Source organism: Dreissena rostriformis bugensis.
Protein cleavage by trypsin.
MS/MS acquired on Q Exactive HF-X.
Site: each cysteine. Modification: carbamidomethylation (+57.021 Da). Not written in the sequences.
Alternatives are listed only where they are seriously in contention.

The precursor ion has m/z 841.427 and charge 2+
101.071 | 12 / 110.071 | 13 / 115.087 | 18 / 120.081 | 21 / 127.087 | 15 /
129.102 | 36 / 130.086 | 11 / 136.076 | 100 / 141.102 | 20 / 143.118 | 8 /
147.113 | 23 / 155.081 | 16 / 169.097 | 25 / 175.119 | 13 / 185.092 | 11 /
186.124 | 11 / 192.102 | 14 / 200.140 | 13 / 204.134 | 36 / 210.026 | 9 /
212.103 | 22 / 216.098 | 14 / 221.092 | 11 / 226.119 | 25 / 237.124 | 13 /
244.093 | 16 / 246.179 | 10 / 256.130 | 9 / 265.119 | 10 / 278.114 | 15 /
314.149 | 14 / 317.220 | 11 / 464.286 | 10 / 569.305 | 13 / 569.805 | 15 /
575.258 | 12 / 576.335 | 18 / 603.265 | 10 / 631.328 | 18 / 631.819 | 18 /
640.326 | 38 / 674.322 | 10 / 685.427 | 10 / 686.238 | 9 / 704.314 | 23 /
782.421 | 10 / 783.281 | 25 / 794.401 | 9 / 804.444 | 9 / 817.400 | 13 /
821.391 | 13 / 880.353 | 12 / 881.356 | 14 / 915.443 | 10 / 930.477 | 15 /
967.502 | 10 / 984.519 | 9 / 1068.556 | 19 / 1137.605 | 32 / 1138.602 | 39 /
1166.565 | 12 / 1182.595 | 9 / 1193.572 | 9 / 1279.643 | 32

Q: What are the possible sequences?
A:
* FSPAPNTYDLGTTIGK, probability 99%

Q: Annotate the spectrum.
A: 120.081 immonium F, 129.102 y1-H2O, 130.086 y1-NH3, 136.076 immonium Y, 147.113 y1, 186.124 y2-H2O, 204.134 y2, 256.130 int(SPA), 314.149 b3-H2O, 317.220 y3, 576.335 y6, 631.328 y12-H2O++, 631.819 y12-NH3++, 640.326 y12++, 804.444 y8, 967.502 y9, 1068.556 y10, 1182.595 y11, 1279.643 y12

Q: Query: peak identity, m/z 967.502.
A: That's y9 at m/z 967.502, in other words the last 9 residues (YDLGTTIGK), charge 1+.

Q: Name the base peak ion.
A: At m/z 136.076 the ion is immonium Y, which denotes the immonium ion of tyrosine.

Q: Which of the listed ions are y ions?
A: y1, y2, y3, y6, y8, y9, y10, y11 and y12.

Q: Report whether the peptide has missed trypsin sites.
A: No, none.